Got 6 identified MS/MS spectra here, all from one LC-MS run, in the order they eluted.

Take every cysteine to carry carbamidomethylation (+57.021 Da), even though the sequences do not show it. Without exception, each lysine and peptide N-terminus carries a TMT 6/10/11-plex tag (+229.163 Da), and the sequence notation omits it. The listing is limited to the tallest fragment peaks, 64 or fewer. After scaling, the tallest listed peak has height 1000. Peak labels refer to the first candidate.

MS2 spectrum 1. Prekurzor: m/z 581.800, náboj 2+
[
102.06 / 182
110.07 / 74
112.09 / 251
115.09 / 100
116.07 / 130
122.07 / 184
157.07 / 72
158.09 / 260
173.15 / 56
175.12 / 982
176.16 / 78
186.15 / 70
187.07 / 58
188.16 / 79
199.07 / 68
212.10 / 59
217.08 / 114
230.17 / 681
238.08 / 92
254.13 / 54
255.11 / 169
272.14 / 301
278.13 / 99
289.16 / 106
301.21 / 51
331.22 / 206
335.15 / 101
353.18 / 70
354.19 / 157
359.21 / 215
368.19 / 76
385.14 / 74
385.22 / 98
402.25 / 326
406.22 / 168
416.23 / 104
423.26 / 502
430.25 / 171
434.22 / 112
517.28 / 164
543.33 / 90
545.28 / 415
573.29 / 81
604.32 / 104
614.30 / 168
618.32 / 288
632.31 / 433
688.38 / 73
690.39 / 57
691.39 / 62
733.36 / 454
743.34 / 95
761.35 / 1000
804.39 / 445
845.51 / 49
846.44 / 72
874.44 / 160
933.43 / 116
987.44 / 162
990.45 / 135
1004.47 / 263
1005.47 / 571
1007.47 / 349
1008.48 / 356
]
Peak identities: 175.12 y1; 289.16 y2; 402.25 y3; 618.32 y5; 804.39 y7; 359.21 b1; 416.23 b2; 545.28 b3; 632.31 b4; 761.35 b5; 874.44 b6; 158.09 y1-NH3; 272.14 y2-NH3; 385.22 y3-NH3; 614.30 b4-H2O; 743.34 b5-H2O; 331.22 a1; 517.28 a3; 604.32 a4; 733.36 a5; 846.44 a6; 573.29 precursor-NH3 2+; 187.07 internal GE; 199.07 internal ES-H2O; 217.08 internal ES; 102.06 imm E; 112.09 imm R-NH3; 230.17 intact tag
Matches:
#1 EGESELNR: 0.99
Share of listed intensity explained: 61%
Protein match: Cytoskeleton-associated protein 4 (Ckap4, Q8BMK4)

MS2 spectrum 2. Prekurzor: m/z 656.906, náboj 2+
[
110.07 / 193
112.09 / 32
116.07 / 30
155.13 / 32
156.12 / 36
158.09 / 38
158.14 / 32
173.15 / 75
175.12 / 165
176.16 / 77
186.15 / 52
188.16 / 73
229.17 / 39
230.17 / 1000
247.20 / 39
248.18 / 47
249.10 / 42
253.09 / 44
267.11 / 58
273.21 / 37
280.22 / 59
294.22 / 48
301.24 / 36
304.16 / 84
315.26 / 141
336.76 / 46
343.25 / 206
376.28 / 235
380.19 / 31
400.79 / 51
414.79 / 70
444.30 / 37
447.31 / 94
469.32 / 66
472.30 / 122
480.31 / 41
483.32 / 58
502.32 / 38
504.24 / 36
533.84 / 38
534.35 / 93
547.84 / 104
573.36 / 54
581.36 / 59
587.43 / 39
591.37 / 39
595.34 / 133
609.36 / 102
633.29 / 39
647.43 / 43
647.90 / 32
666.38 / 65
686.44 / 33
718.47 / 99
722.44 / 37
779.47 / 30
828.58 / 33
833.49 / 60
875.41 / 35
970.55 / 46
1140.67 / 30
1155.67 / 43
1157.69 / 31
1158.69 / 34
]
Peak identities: 376.28 y1; 447.31 y2; 534.35 y3; 647.43 y4; 718.47 y5; 833.49 y6; 970.55 y7; 343.25 b1; 480.31 b2; 595.34 b3; 666.38 b4; 779.47 b5; 315.26 a1; 647.90 precursor-H2O 2+; 110.07 imm H; 230.17 intact tag
Matches:
#1 LHDALSAK: 0.99
Share of listed intensity explained: 50%
Protein match: Fumarate hydratase, mitochondrial (Fh, P97807)
Apparently also in the isolation window: KIQHELEEAEER/3 at m/z 657.03, with 175.12 y1; 304.16 y2; 504.24 y4; 633.29 y5; 828.58 b3; 875.41 y7

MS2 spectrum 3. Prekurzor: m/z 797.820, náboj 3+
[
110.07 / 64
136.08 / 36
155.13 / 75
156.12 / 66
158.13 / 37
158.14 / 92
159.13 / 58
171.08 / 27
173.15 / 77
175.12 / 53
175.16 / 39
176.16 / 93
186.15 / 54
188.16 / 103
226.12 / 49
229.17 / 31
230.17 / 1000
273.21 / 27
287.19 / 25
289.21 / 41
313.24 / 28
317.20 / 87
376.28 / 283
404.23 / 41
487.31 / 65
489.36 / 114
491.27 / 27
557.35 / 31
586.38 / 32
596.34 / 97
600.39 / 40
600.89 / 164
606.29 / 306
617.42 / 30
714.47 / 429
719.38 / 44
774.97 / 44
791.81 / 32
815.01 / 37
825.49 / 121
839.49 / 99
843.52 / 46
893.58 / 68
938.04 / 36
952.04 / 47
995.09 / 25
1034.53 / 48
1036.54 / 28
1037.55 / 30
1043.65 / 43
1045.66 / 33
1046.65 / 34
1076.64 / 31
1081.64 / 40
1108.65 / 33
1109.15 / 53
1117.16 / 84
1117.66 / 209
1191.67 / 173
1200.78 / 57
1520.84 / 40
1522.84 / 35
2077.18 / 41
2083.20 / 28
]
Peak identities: 376.28 y1; 489.36 y2; 617.42 y3; 714.47 y4; 843.52 y5; 1200.78 y6; 600.89 y6 2+; 893.58 y9 2+; 317.20 b1; 404.23 b2; 491.27 b3; 606.29 b4; 719.38 b5; 1076.64 b6; 1191.67 b7; 596.34 b7 2+; 774.97 b8 2+; 839.49 b9 2+; 952.04 b11 2+; 600.39 y3-NH3; 289.21 a1; 791.81 precursor-H2O 3+; 226.12 internal PQ; 487.31 internal KE; 586.38 internal DLK; 230.17 intact tag
Matches:
#1 SSSDLKDKEPQLK: 0.99
Share of listed intensity explained: 63%
Protein match: Triadin (Trdn, E9Q9K5)

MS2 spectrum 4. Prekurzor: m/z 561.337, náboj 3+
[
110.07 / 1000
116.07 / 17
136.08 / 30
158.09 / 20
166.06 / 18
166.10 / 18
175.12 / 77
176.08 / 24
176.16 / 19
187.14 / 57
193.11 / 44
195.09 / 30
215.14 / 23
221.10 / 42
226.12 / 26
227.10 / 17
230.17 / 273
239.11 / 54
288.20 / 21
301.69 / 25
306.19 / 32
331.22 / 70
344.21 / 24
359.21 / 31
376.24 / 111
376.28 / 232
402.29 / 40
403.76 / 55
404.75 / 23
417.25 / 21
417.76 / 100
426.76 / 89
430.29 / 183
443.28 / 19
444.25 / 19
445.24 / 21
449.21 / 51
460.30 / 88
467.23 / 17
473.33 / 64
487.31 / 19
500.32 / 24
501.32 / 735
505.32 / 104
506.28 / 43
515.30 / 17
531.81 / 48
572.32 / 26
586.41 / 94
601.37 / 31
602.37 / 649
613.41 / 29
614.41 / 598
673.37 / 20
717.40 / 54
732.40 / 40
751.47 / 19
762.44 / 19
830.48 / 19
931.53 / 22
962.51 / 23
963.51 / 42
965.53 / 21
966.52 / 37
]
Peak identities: 376.28 y1; 505.32 y2; 602.37 y3; 301.69 y3 2+; 717.40 y4; 830.48 y5; 931.53 y6; 331.22 b1; 430.29 b2; 501.32 b3; 614.41 b4; 751.47 b5; 376.24 b5 2+; 426.76 b6 2+; 487.31 y2-H2O; 417.76 b6-H2O 2+; 531.81 b8-H2O 2+; 402.29 a2; 473.33 a3; 586.41 a4; 187.14 internal TL-CO; 215.14 internal TL; 221.10 internal HT-H2O; 227.10 internal PE; 239.11 internal HT; 467.23 internal HTLD; 110.07 imm H; 230.17 intact tag
Matches:
#1 TVAIHTLDPEK: 0.99
Share of listed intensity explained: 81%
Protein match: Complement C3 (C3, P01027)

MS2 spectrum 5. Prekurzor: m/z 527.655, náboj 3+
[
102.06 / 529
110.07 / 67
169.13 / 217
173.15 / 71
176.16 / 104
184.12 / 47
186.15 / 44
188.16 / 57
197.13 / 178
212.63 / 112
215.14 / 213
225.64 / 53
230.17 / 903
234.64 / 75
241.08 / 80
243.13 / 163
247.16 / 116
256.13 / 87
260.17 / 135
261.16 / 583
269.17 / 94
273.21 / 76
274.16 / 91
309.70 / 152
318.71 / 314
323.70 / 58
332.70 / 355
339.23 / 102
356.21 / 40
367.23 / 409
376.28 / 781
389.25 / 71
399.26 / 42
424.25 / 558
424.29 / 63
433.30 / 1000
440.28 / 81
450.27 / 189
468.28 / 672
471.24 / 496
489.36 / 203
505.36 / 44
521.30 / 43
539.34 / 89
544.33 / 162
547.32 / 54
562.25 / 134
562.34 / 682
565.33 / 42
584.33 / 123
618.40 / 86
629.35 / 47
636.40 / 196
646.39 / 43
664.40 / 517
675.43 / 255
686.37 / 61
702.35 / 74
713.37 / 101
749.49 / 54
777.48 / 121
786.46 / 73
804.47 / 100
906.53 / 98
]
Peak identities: 376.28 y1; 433.30 y2; 562.34 y3; 675.43 y4; 804.47 y5; 367.23 b1; 184.12 b1 2+; 468.28 b2; 234.64 b2 2+; 565.33 b3; 664.40 b4; 332.70 b4 2+; 777.48 b5; 389.25 b5 2+; 906.53 b6; 544.33 y3-H2O; 786.46 y5-H2O; 450.27 b2-H2O; 225.64 b2-H2O 2+; 547.32 b3-H2O; 274.16 b3-H2O 2+; 646.39 b4-H2O; 323.70 b4-H2O 2+; 339.23 a1; 440.28 a2; 636.40 a4; 749.49 a5; 169.13 internal PV-CO; 197.13 internal PV; 215.14 internal LE-CO; 243.13 internal LE; 102.06 imm E; 110.07 imm H; 230.17 intact tag
Matches:
#1 HTPVLELEGK: 0.99
Share of listed intensity explained: 67%
Protein match: Adenylyl cyclase-associated protein 2 (Cap2, Q9CYT6)

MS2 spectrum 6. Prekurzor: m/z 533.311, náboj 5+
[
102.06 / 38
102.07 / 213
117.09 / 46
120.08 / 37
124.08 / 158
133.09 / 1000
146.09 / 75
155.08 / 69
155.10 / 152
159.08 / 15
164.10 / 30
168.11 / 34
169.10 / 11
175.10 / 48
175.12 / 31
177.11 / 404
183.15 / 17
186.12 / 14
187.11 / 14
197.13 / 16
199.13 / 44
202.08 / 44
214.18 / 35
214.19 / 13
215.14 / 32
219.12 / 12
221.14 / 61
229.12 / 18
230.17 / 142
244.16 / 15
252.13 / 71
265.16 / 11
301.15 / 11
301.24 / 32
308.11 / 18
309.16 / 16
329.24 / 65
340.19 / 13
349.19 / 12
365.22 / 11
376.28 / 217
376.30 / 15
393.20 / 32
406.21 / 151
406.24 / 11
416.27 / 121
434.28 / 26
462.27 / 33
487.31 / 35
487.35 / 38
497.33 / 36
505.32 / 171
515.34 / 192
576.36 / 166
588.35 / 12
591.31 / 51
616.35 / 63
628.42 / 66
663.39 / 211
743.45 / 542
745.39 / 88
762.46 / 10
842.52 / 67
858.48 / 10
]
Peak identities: 376.28 y1; 505.32 y2; 576.36 y3; 663.39 y4; 762.46 y5; 329.24 b1; 416.27 b2; 515.34 b3; 628.42 b4; 743.45 b5; 842.52 b6; 487.31 y2-H2O; 244.16 y2-H2O 2+; 497.33 b3-H2O; 301.24 a1; 487.35 a3; 252.13 internal PGP; 301.15 internal SNV; 309.16 internal GPPG; 340.19 internal PIE; 349.19 internal PGPP; 365.22 internal PGPI; 406.21 internal PGPPG; 462.27 internal PPGPI; 591.31 internal PPGPIE; 102.06 imm E; 230.17 intact tag
Matches:
#1 VSVLDVPGPPGPIEISNVSAEK: 0.99
Share of listed intensity explained: 46%
Protein match: Titin (Ttn, A2ASS6)

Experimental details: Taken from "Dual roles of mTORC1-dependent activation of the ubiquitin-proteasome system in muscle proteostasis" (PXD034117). The analysed material came from Mus musculus. Sample conditions: material: skeletal muscle. Digestion protease: trypsin. Data were collected on Q Exactive HF.